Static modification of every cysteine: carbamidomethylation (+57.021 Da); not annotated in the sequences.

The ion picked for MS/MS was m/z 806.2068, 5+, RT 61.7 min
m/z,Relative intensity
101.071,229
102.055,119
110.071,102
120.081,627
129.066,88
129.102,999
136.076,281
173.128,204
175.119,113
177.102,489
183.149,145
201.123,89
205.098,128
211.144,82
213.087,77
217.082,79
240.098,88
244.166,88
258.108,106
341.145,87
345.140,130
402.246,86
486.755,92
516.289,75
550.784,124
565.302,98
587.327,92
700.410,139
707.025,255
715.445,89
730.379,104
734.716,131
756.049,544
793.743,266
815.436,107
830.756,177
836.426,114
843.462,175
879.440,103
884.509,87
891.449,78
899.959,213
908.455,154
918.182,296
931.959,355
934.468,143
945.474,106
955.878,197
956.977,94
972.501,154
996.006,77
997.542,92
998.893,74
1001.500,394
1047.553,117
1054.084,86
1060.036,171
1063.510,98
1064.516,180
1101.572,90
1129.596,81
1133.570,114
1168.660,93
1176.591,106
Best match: GFPIKEDFLEQSEQLFGAKPM(ox)SLTGMKGEDLANINR [60%]; else GFPIKEDFLEQSEQLFGAKPMSLTGM(ox)KGEDLANINR [40%]
Positional isomers that this scan does not fully resolve.
Measured neutral mass: 4025.998 Da
Identified fragments under the best match: 120.081 [Imm-F]; 756.049 [y(21)+++]; 177.102 [a(2)]; 1001.500 [y(9)]; 931.959 [y(17)++]; 793.743 [y(22)+++]; 707.025 [y(20)+++]; 101.071 [Imm-Q]; 899.959 [y(17)-CH4SO++]; 173.128 [internal SL-CO]; 1060.036 [y(20)++]; 908.455 [y(25)+++]; 183.149 [internal PI-CO]; 934.468 [b(8)]; 700.410 [y(6)]; 345.140 [internal EQS]; 205.098 [b(2)]; 102.055 [Imm-E]; 1047.553 [b(9)]; 1133.570 [y(21)++]; 836.426 [y(23)+++]; 175.119 [y(1)]; 815.436 [y(7)]; 1176.591 [b(10)]; 258.108 [internal EQ]; 730.379 [internal PIKEDF]; 879.440 [y(24)+++]; 565.302 [y(10)++]; 587.327 [y(5)]; 1101.572 [y(21)-CH4SO++]; 201.123 [internal SL]; 129.066 [internal GA]; 240.098 [internal EQ-H2O]; 402.246 [y(3)]; 211.144 [internal PI]; 1129.596 [y(10)]; 217.082 [internal SE]; 996.006 [y(18)++]; 516.289 [y(4)]

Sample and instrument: Proteins were cut into peptides with trypsin. Mass spectrometer used: Q Exactive HF-X.